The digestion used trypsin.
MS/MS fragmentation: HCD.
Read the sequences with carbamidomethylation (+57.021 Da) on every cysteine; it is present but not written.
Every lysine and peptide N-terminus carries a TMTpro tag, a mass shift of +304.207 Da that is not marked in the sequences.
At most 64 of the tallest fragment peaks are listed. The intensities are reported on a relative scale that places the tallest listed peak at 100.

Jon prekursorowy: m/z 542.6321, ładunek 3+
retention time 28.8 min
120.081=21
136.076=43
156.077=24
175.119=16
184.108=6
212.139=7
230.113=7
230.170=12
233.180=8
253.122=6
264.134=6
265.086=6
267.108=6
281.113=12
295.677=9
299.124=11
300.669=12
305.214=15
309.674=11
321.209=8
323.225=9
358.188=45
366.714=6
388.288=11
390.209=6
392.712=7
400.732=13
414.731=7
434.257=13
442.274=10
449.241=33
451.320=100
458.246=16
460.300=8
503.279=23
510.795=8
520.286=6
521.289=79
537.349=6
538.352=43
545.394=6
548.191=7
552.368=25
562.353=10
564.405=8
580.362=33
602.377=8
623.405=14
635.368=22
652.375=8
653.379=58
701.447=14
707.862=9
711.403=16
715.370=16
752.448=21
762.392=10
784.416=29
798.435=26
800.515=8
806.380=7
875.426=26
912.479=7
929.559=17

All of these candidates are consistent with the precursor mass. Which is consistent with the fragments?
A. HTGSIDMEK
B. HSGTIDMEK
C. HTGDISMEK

Candidate C, HTGDISMEK. How many b and y ions does each candidate match? 7 for A, 6 for B and 9 for C.

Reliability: 99%
Peak assignments: {"305.21": "tag ion", "358.19": "b4^2", "414.73": "b5^2", "442.27": "b1", "449.24": "b6-H2O^2", "451.32": "y1", "458.25": "b6^2", "562.35": "y2-H2O", "580.36": "y2", "711.40": "y3", "715.37": "b4", "798.44": "y4"}